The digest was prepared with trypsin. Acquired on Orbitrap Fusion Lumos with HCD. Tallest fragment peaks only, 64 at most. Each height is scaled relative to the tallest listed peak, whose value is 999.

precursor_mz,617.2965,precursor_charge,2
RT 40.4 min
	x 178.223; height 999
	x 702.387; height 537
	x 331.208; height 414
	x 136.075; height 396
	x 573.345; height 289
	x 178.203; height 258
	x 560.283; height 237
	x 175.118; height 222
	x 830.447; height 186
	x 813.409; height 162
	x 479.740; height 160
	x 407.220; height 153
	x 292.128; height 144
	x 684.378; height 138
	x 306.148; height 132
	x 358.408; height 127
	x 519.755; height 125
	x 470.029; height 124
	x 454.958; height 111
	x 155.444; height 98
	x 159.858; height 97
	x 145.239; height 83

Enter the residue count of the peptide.
9 amino acid residues.

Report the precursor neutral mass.
(m/z − 1.00728) × 2 = 1232.578 Da.

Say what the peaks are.
- 136.075: imm Y
- 175.118: y(1)
- 292.128: internal-YQ
- 331.208: y(3)
- 573.345: y(4)
- 684.378: y(5)-H2O
- 702.387: y(5)
- 830.447: y(6)

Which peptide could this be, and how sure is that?
[Gln->pyro-Glu]-QEYQEK[GG]GVR
Assignment confidence: almost certain

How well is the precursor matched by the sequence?
The calculated m/z is 617.2966, so the error is -0.1 ppm.

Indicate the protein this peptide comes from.
Actin-related protein 2 (ACTR2, P61160), residues 376 to 384.